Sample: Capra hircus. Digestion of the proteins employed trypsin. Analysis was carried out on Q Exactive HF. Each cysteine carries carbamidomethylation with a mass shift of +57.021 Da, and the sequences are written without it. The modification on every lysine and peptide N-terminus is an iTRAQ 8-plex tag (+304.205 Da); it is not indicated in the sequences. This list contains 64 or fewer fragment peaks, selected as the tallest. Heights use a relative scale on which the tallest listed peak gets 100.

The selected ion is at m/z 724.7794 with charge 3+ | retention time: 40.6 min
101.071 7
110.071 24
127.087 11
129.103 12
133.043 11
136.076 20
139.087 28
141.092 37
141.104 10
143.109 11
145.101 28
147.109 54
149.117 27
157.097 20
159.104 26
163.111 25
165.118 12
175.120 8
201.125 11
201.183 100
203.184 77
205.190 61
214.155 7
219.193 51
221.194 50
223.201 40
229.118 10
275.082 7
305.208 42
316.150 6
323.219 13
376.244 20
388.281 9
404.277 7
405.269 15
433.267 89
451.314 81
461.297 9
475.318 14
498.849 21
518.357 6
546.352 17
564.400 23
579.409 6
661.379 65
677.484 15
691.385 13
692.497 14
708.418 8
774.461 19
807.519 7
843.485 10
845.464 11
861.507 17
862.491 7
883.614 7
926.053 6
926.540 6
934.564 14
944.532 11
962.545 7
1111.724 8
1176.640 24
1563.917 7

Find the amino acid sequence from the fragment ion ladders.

The precursor has m/z 724.7794 and charge 3+, which gives a neutral mass of 2171.316 Da.

With water plus a proton (19.018) as the starting point, the y ladder from the C-terminus reads:
y1 451.314: +432.296 = K(+304.21)
y2 883.614: +432.300 = K(+304.21)
y4 1111.724: +228.110 = a gap (could be D + L/I, or E + V, or M + P, in either order)
How far from the last y ion to MH+? 1060.60 = an unresolved gap

Take a proton (1.007) as the start and read the b series from the N-terminus:
b1 433.267: +432.260 = Q with the terminal +304.21
b2 546.352: +113.085 = L/I
b3 661.379: +115.027 = D
b4 774.461: +113.082 = L/I
b5 861.507: +87.046 = S
b6 962.545: +101.038 = T
b8 1176.640: +214.095 = a gap (could be D + V, in either order)
Interval from the last b ion to the full peptide (MH+ less H2O): 977.67 = an unresolved gap

Given the precursor mass, the b ion at 962.545 and the y ion at 1111.724 break bonds that are 99.06 apart: V
Given the precursor mass, the b ion at 1176.640 and the y ion at 1111.724 break bonds that are 115.03 apart: D
Given the precursor mass, the b ion at 1176.640 and the y ion at 883.614 break bonds that are 113.08 apart: L/I

matched_peptide = QIDLSTVDLKK; calculated_mass = 2171.329 Da. The ladders do not distinguish L from I.

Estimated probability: 99%
Matched peaks: 101.071 immonium Q, 305.208 whole tag, 316.150 internal DLS, 405.269 a1, 433.267 b1, 451.314 y1, 498.849 y3^2+, 518.357 a2, 546.352 b2, 661.379 b3, 774.461 b4, 843.485 b5-H2O, 861.507 b5, 883.614 y2, 944.532 b6-H2O, 962.545 b6, 1111.724 y4, 1176.640 b8